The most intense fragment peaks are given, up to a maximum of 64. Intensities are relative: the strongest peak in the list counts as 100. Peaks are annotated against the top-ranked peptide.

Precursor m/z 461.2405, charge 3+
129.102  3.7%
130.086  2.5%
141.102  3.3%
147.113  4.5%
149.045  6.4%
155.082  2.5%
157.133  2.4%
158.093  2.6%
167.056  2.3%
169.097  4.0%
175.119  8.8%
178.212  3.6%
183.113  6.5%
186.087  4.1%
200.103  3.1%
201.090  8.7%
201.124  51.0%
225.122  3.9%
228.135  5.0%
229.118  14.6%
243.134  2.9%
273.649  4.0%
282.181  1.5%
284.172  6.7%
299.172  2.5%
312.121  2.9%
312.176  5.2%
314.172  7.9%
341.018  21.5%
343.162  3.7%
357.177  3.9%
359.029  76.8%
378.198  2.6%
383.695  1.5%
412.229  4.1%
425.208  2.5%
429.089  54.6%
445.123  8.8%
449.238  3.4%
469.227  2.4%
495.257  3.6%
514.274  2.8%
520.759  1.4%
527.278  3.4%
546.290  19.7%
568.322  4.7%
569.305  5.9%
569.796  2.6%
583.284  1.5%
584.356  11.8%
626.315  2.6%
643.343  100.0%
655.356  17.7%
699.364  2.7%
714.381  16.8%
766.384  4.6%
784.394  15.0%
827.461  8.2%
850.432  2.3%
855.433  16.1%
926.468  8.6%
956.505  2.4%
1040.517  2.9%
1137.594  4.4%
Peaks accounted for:
147.11	y1 +K
284.17	y2 +H
412.23	y3 +Q
568.32	y5 +GV
655.36	y6 +S
784.39	y7 +E
855.43	y8 +A
926.47	y9 +A
1040.52	y10 +N
520.76	y10^2
229.12	b2 +LD
527.28	b5 +LNA
129.10	y1-H2O
130.09	y1-NH3
766.38	y7-H2O
383.70	y7-H2O^2
201.12	a2
299.17	int. LNA
343.16	int. DLN
Candidates, best first:
- LDLNAAESGVQHK, high, 99%
Cleavages seen: 10 of 12
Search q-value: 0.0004
Precursor neutral mass: 1380.700 Da

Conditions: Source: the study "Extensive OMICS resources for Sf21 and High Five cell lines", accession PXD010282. The study's record names Spodoptera frugiperda and Trichoplusia ni. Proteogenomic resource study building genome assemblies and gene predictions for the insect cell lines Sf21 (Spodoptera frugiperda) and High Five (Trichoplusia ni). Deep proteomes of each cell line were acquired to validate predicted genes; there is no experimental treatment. Experimental condition: strain: High Five; material: cells; extract: tryptic peptides, high pH reversed-phase prefractionated; method: MaxQuant Andromeda peak list, HCD FTMS. Digestion was done with trypsin. Note that fragments of known charge are reported as if singly charged.